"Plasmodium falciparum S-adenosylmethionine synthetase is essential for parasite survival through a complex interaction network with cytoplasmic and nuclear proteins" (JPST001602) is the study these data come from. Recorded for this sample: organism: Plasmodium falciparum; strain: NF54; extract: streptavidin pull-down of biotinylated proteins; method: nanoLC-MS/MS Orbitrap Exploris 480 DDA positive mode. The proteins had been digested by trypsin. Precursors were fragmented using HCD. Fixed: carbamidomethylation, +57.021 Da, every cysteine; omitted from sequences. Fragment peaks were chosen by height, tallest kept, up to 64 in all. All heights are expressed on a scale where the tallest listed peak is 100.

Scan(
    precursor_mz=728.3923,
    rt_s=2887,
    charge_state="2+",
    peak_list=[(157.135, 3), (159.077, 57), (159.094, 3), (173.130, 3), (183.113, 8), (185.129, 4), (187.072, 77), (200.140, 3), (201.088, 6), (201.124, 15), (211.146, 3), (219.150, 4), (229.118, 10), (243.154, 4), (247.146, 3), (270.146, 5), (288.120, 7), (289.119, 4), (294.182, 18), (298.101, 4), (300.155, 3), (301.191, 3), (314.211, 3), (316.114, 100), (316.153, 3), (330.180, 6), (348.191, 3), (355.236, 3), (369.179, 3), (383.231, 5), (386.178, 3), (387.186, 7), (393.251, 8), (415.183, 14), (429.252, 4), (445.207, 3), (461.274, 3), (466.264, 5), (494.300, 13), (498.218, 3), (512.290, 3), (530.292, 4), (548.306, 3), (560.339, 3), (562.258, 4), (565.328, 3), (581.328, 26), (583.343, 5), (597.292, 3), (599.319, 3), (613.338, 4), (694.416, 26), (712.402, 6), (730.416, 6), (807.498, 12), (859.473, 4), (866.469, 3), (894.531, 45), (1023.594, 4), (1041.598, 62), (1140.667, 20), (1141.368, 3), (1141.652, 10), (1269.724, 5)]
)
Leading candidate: DAEVFSLLSTVFK
Chance of being right: 99%
Modifications: none
Formula: C68H106N14O21
Theoretical neutral mass: 1454.7657 Da
Mass error: +3.0 ppm
Matched intensity: 81%
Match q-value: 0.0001
Neutral mass: 1454.770 Da
Assigned peaks: 159.077 (a2) | 173.130 (int. SL-CO) | 183.113 (int. SL-H2O) | 187.072 (b2) | 201.088 (int. AE) | 201.124 (int. SL) | 219.150 (int. VF-CO) | 229.118 (int. EV) | 247.146 (int. VF) | 288.120 (a3) | 294.182 (y2) | 298.101 (b3-H2O) | 300.155 (int. AEV) | 316.114 (b3) | 330.180 (int. FSL-H2O) | 348.191 (int. FSL) | 387.186 (a4) | 393.251 (y3) | 415.183 (b4) | 461.274 (int. FSLL) | 494.300 (y4) | 581.328 (y5) | 694.416 (y6) | 807.498 (y7) | 894.531 (y8) | 1023.594 (y9-H2O) | 1041.598 (y9) | 1140.667 (y10)